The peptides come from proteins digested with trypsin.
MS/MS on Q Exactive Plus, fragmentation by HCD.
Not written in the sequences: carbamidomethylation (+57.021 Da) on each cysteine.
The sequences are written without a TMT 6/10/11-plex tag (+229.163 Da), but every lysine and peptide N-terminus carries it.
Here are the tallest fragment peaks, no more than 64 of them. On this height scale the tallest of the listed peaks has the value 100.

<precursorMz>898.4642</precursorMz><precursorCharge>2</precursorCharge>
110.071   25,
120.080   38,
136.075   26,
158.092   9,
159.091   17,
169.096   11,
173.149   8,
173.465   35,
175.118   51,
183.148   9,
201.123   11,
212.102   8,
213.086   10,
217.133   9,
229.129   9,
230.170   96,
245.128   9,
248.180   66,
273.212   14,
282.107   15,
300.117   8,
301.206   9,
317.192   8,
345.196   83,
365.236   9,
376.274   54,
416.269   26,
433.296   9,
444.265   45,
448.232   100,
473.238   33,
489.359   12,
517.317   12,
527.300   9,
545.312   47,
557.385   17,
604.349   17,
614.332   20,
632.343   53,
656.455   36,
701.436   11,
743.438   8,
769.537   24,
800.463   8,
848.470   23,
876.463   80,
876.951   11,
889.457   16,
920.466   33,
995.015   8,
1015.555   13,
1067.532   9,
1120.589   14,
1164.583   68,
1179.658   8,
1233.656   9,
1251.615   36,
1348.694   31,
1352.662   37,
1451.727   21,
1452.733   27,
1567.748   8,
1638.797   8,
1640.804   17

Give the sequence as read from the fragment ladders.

The precursor ion at m/z 898.4642 carries charge 2+, so its neutral mass is 1794.914 Da.

Series: y; read from: C-terminus; start: water plus a proton (19.018):
y1 175.118: +156.100 = R
y3 317.192: +142.074 = a gap consistent with A + A
y4 448.232: +131.040 = M
y? 920.466: +472.234 = a gap (residues unknown)
y? 1067.532: +147.066 = F
y? 1164.583: +97.051 = P
y? 1251.615: +87.032 = S
y? 1352.662: +101.047 = T
y? 1451.727: +99.065 = V
Gap from the last y ion to MH+: 344.19 = D with the terminal +229.16

b series read N-terminus first; origin at a proton (1.007):
b1 345.196: +344.189 = D with the terminal +229.16
b2 444.265: +99.069 = V
b3 545.312: +101.047 = T
b4 632.343: +87.031 = S
b6 876.463: +244.120 = perhaps F + P, or L/I + M (order unknown)
b8 1120.589: +244.126 = perhaps F + P, or L/I + M (order unknown)
b9 1233.656: +113.067 = L/I
b10 1348.694: +115.038 = D

These singly charged ions give only part of the sequence: DVTSPF<gap 244.126>LDM<gap 142.074>R. Each L may be isoleucine.

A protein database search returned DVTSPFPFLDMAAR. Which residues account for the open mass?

Gap 244.126 -> PF (244.121)
Gap 142.074 -> AA (142.074)
The peptide's calculated mass is 1794.918 Da.

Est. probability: 99%
Peaks accounted for:
- Imm-F, 120.080
- y1-NH3, 158.092
- y1, 175.118
- int VT, 201.123
- int PF-CO, 217.133
- y2-NH3, 229.129
- tag ion, 230.170
- int PF, 245.128
- y3, 317.192
- b1, 345.196
- a2, 416.269
- b2, 444.265
- y4, 448.232
- int PFLD, 473.238
- a3, 517.317
- b3-H2O, 527.300
- b3, 545.312
- a4, 604.349
- b4-H2O, 614.332
- b4, 632.343
- a6, 848.470
- b6, 876.463
- parent-H2O 2+, 889.457
- y8, 920.466
- y9, 1067.532
- b8, 1120.589
- y10, 1164.583
- b9, 1233.656
- y11, 1251.615
- b10, 1348.694
- y12, 1352.662
- y13, 1451.727
- y13 isotope, 1452.733